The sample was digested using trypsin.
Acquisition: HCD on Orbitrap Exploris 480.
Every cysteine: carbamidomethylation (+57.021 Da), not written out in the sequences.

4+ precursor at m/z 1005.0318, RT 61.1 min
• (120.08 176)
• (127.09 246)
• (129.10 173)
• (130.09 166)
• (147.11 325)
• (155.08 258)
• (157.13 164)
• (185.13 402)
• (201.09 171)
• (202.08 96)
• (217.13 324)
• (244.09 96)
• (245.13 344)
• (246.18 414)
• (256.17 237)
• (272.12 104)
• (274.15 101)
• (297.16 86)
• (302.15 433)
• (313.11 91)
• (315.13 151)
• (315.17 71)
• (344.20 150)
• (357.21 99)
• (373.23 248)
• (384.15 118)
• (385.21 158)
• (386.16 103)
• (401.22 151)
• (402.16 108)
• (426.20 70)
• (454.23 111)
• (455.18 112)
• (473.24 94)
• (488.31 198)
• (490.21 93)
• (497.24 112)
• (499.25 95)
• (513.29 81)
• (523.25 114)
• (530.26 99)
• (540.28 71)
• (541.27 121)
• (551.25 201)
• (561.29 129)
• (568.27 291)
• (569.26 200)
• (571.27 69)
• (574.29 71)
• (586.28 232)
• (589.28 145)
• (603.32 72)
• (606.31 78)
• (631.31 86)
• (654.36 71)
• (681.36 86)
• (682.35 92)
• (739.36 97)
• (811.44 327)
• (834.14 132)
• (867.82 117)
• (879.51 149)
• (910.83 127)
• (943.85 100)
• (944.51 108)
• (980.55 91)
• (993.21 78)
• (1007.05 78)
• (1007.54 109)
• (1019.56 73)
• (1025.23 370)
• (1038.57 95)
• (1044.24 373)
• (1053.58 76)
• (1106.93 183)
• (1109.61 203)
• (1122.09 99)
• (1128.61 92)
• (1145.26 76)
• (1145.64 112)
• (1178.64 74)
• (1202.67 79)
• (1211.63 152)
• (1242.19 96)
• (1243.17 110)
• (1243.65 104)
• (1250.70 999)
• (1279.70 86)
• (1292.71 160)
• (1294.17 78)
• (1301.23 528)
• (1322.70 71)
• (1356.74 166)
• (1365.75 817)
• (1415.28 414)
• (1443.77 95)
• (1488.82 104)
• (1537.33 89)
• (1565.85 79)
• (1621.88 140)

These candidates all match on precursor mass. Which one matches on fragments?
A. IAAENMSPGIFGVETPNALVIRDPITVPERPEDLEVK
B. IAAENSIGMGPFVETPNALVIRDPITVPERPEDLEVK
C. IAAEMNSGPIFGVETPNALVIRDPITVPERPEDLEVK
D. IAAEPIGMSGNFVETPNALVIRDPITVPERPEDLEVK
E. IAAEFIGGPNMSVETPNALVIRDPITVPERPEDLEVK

B, which is IAAENSIGMGPFVETPNALVIRDPITVPERPEDLEVK. Matches (b and y ions) = 21 for A, 27 for B, 20 for C, 20 for D and 19 for E.

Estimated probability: 0.99
Matched peaks:
120.08 → imm(F)
127.09 → int GP-CO
129.10 → y1-H2O
130.09 → y1-NH3
147.11 → y1
155.08 → int GP
157.13 → a2
185.13 → b2
201.09 → int AE
202.08 → int NS
217.13 → int PF-CO
244.09 → int EN
245.13 → int PF
246.18 → y2
256.17 → b3
272.12 → int AAE
297.16 → int NSI-H2O
302.15 → int GPF
315.13 → int AEN
315.17 → int NSI
344.20 → int PFV
357.21 → y3-H2O
385.21 → b4
401.22 → int GPFV
402.16 → int AENS
473.24 → int PFVE
488.31 → y4
499.25 → b5
568.27 → b6-H2O
569.26 → b6-NH3
574.29 → int PFVET
586.28 → b6
606.31 → y10²⁺
681.36 → b7-H2O
682.35 → b7-NH3
739.36 → b8-NH3
811.44 → y14²⁺
834.14 → y22³⁺
867.82 → y23³⁺
910.83 → y24³⁺
943.85 → y25³⁺
1025.23 → y27³⁺
1044.24 → y28³⁺
1106.93 → y30³⁺
1109.61 → y19²⁺
1211.63 → y10
1242.19 → y22-NH3²⁺
1250.70 → y22²⁺
1292.71 → y11-H2O
1301.23 → y23²⁺
1356.74 → y24-H2O²⁺
1365.75 → y24²⁺
1415.28 → y25²⁺
1443.77 → b28-NH3²⁺
1488.82 → y26²⁺
1537.33 → y27²⁺
1565.85 → y28²⁺
1621.88 → y14